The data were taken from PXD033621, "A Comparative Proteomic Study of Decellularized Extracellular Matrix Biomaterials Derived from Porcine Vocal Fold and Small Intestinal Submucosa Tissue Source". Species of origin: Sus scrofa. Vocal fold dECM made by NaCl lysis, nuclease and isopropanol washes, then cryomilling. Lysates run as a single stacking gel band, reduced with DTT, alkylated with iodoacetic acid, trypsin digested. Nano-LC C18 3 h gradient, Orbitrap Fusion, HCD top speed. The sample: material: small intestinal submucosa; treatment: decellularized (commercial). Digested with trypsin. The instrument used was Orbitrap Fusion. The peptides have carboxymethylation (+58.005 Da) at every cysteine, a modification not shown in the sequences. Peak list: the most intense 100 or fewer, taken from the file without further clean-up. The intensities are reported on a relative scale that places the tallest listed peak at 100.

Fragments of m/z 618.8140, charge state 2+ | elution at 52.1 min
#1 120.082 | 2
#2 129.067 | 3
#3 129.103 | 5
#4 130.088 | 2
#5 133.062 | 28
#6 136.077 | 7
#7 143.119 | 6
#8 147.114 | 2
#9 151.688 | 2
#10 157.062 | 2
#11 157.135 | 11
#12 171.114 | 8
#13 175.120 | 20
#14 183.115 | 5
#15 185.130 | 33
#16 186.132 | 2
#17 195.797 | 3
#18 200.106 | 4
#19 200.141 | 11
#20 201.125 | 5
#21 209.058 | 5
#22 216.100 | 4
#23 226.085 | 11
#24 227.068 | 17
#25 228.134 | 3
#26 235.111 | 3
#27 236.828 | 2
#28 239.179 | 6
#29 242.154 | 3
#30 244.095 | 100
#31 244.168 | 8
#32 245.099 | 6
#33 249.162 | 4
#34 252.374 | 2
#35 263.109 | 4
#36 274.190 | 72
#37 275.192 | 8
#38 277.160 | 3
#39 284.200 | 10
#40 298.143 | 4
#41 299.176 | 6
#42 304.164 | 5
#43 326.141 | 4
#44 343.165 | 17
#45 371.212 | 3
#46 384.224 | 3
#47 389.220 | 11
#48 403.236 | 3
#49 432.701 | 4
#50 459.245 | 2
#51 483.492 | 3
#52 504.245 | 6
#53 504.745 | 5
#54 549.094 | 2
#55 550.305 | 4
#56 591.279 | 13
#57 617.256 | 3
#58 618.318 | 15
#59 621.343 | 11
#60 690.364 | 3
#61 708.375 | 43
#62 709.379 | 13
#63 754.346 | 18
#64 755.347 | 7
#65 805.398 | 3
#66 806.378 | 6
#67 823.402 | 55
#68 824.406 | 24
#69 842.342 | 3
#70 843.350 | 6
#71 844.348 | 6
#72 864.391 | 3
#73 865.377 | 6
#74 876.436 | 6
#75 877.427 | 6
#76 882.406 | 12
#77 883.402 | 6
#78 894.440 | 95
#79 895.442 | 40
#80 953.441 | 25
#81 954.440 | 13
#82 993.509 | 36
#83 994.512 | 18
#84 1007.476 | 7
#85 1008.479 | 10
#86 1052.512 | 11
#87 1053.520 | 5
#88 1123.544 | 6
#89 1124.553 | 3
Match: IAVAQYSDN(deam)VR - 99%
Molecular formula: C53H85N15O19
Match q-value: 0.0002
Observed mass: 1235.613 Da
Order not fixed by the main ion series: none
Marked peaks: y1 175.12 | y2 274.19 | y3 389.22 | y4 504.25 | y5 591.28 | y6 754.35 | y7 882.41 | y8 953.44 | y9 1052.51 | y10 1123.54 | b2 185.13 | b3 284.20 | y7-H2O 864.39 | y7-NH3 865.38 | y7-H2O(2+) 432.70 | a2 157.14 | internal-AVA 242.15 | internal-VAQ 299.18 | imm(Y) 136.08 | b2 isotope 186.13 | y2 isotope 275.19 | y6 isotope 755.35 | y7 isotope 883.40 | y8 isotope 954.44 | y9 isotope 1053.52 | y10 isotope 1124.55